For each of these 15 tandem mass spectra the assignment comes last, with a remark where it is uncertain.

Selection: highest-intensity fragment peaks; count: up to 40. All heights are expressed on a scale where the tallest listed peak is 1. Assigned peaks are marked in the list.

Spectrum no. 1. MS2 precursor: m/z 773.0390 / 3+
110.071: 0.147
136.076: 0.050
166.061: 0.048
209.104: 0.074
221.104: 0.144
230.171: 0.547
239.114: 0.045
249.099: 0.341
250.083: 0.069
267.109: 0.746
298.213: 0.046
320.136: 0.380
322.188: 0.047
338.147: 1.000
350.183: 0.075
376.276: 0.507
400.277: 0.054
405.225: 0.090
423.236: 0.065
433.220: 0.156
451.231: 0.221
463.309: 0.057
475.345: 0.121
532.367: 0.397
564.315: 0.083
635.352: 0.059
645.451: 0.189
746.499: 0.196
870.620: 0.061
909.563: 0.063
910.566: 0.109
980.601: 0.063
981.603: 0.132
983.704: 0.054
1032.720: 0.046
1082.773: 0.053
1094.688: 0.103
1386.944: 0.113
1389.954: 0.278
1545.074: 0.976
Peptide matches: unidentified

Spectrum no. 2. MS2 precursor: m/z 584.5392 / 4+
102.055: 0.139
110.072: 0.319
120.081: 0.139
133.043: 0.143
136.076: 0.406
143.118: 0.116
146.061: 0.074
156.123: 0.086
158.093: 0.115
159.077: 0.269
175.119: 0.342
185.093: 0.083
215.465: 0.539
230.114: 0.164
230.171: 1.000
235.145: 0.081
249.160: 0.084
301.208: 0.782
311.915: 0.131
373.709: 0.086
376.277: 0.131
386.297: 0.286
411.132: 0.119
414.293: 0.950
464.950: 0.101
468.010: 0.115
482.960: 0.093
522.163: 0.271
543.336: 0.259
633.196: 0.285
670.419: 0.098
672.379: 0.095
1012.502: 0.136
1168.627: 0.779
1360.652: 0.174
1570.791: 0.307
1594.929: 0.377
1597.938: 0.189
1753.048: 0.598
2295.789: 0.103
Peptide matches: none found

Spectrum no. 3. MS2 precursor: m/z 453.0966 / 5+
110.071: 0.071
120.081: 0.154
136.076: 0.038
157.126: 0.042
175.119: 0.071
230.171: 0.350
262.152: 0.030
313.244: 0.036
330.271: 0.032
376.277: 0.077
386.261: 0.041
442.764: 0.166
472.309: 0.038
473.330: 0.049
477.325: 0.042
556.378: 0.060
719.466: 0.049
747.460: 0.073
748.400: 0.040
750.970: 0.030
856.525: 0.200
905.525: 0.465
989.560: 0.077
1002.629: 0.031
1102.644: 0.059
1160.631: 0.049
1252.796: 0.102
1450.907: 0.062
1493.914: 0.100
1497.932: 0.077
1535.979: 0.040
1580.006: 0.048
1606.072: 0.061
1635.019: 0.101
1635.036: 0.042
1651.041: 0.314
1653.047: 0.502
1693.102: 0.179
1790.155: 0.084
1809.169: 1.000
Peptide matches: no peptide assigned

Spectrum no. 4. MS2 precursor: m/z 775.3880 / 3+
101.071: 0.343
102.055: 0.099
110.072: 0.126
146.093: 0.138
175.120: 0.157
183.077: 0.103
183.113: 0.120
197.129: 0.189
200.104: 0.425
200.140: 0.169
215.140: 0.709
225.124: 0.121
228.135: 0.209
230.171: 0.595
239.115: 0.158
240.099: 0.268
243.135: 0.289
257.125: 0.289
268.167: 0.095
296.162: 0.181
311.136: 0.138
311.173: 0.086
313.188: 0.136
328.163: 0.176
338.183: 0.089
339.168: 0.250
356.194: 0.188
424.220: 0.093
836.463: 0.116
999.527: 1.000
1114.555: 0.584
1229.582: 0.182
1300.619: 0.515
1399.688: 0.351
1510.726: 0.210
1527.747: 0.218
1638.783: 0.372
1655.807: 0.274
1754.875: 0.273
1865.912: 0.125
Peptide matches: unidentified

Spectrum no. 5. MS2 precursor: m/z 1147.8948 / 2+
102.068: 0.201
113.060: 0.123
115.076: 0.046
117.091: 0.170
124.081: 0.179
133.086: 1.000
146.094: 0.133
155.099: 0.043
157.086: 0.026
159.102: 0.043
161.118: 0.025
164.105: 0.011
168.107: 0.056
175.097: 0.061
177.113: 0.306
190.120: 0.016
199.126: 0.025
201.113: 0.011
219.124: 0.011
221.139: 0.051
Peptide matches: none found

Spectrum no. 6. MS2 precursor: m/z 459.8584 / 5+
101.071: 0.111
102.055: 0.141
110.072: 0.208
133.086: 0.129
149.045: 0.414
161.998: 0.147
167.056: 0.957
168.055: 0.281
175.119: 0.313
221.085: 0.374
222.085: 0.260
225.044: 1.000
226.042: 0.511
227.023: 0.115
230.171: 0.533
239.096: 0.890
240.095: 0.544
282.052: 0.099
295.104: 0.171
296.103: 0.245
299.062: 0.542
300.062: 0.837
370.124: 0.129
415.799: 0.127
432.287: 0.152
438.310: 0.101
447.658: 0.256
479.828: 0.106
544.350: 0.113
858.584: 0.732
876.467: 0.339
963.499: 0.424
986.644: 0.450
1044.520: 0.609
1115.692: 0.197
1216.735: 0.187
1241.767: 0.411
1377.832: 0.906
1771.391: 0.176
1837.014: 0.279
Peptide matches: unidentified

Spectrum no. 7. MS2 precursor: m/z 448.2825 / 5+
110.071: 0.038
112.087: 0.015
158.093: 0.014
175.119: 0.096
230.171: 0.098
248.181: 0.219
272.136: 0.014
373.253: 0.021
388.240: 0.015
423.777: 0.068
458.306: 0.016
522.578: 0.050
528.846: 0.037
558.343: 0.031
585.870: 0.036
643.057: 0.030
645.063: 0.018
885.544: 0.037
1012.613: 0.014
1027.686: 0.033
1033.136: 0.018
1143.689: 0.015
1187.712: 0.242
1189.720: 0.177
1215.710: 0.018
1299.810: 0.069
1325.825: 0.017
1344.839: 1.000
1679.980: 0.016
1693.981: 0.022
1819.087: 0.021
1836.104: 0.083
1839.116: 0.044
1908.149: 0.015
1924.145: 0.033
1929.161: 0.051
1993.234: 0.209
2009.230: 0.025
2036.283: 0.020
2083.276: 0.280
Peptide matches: unknown

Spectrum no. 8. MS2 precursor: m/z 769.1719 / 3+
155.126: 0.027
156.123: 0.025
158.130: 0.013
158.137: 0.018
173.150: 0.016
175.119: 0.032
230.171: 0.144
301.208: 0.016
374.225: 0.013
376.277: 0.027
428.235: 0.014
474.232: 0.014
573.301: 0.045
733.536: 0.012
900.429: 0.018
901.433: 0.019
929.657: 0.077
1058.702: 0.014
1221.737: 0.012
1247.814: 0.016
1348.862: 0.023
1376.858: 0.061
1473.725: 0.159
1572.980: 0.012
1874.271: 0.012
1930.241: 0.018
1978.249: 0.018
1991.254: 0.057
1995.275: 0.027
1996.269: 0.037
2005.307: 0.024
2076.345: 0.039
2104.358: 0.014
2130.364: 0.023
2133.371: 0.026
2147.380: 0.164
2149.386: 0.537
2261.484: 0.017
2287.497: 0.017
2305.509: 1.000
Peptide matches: no peptide assigned

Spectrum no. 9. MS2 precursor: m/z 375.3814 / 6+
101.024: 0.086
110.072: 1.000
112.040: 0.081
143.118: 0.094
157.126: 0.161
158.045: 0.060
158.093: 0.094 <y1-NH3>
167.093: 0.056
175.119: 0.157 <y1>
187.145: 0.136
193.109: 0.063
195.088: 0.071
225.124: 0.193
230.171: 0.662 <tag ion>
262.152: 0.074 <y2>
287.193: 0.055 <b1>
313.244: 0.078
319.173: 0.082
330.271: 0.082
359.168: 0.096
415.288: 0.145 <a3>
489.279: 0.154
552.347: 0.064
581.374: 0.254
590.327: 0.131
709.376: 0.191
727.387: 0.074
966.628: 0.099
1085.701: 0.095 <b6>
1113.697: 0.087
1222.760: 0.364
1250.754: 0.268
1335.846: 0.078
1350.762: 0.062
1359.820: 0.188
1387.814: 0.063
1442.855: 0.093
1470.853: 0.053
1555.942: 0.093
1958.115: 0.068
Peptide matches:
1. (tmt)-GVGK(tmt)REEIMITSEPSR: uncertain
2. (tmt)-SYTRSMLK(tmt)MTTSINR: outside chance
Another sequence also explains some of the peaks.

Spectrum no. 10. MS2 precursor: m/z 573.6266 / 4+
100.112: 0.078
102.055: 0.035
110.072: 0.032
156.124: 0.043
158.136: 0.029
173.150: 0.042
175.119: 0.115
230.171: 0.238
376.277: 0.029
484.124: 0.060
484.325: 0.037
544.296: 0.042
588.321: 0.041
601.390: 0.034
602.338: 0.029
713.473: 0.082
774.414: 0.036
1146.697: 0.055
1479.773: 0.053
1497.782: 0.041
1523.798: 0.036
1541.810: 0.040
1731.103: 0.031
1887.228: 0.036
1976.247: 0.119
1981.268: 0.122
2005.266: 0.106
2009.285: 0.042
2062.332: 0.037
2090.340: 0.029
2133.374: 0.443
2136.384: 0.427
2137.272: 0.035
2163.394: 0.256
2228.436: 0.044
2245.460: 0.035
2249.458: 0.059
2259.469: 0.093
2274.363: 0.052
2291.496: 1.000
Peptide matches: no reliable match

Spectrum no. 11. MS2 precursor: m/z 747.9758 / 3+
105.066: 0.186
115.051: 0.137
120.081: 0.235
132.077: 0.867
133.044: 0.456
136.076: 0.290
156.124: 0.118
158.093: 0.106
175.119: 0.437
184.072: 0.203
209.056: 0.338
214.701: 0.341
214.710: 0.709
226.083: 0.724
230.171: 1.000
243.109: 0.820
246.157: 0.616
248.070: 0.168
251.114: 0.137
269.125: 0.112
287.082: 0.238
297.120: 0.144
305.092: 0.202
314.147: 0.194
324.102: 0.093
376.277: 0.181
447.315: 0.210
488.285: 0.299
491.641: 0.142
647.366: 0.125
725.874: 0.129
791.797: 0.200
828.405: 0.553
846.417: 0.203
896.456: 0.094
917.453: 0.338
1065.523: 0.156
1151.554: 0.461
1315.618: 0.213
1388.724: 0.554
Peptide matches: no confident match

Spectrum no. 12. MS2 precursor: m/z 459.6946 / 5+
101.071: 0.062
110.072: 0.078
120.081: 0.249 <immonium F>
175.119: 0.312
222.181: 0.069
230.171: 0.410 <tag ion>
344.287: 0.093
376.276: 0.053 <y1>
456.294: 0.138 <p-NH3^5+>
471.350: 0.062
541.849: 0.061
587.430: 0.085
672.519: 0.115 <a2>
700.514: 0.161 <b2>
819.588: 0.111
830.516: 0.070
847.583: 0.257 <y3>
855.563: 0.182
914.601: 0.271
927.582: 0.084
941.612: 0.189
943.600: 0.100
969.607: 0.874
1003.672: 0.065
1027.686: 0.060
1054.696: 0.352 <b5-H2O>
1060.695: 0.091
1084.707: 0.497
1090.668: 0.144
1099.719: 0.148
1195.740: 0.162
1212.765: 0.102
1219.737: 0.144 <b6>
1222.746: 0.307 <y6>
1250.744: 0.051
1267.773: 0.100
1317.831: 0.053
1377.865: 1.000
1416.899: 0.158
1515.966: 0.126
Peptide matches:
1. (tmt)-LK(tmt)WVSFEVNK(tmt)K(tmt): uncertain

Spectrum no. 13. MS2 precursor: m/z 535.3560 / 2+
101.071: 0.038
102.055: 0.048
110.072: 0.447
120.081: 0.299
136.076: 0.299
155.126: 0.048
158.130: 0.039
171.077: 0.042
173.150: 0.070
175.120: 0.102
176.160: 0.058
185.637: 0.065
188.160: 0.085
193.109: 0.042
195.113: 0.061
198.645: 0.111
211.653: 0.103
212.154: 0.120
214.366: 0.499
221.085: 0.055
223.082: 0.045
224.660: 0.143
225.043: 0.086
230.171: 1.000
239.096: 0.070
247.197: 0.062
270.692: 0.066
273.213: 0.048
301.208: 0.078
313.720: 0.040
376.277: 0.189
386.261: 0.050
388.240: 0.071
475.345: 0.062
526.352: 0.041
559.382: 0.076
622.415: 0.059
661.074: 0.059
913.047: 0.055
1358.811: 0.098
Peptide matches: no peptide assigned

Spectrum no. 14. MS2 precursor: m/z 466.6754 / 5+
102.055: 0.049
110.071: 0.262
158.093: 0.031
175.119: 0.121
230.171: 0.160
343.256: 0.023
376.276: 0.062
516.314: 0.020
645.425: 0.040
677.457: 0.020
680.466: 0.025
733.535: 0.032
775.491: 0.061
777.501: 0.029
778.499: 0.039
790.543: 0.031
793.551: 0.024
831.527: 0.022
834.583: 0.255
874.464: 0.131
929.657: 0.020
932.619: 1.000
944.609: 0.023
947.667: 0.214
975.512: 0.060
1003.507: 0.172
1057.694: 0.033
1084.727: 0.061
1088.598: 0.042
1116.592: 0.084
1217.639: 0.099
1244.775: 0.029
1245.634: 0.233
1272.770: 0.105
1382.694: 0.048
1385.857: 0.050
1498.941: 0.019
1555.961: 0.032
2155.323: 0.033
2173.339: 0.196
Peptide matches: no confident match

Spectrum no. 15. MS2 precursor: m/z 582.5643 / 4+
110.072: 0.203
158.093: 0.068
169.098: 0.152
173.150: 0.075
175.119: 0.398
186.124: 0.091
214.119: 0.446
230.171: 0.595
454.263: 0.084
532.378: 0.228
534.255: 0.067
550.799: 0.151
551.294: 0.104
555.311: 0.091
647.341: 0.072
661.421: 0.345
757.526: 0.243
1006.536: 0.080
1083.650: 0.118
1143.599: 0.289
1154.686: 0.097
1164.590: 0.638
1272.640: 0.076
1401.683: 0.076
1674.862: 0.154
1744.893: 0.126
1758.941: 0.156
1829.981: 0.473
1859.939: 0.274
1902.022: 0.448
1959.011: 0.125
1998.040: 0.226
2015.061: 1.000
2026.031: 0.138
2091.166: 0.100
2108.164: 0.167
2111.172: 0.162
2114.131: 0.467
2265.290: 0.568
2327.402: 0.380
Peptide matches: no peptide assigned

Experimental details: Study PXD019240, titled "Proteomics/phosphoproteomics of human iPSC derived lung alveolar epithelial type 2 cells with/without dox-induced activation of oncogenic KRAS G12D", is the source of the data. Source organism: Homo sapiens. Proteolysis: trypsin. The measurements were made on Q Exactive HF-X. These are deconvoluted peaks, so an ion of higher charge, the precursor included, can appear at its 1+ m/z.